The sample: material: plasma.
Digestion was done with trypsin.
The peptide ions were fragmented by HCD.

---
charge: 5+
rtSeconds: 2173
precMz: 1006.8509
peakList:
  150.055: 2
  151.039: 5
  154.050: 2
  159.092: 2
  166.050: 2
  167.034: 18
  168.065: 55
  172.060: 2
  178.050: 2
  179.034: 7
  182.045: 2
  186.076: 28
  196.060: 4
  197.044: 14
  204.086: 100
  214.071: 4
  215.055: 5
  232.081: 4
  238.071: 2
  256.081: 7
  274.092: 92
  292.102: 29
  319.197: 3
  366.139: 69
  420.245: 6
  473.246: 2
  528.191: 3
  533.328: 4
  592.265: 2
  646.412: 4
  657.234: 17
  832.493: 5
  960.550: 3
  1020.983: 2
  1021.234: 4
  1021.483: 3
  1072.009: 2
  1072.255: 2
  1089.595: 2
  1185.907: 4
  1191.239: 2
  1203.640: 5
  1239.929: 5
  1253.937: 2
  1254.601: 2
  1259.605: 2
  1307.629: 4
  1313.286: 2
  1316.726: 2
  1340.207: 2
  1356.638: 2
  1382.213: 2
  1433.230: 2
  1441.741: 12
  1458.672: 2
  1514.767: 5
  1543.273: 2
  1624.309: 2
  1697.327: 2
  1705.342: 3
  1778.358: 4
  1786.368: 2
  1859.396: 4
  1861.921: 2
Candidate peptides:
#1 MVSHHN(+2350.83)LTTGATLINEQWLLTTAK - 90%
Monoisotopic mass: 5029.2154 Da
Cleavages seen: 11 of 23
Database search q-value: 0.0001
Order not fixed by the main ion series: M1-H5, N6-T9, G10-L13, T22-K24
What each peak is: 204.086 is HexNAc oxonium; 274.092 is NeuAc-H2O oxonium; 366.139 is HexHexNAc oxonium; 168.065 is HexNAc-2H2O oxonium; 292.102 is NeuAc oxonium; 186.076 is HexNAc-H2O oxonium; 657.234 is HexHexNAcNeuAc oxonium; 1441.741 is Y1(2+); 420.245 is y4; 1203.640 is y10; 1514.767 is Y1+Fuc(2+); 832.493 is y7; 533.328 is y5; 646.412 is y6; 528.191 is Hex2HexNAc oxonium; 319.197 is y3; 1705.342 is Y4(2+); 1021.483 is b9; 960.550 is y8; 1316.726 is y11; 1543.273 is Y2(2+); 1191.239 is Y5(3+); 1786.368 is Y5(2+); 1089.595 is y9; 1624.309 is Y3(2+); 159.092 is imm. W; 1340.207 is Y0(2+); 592.265 is b5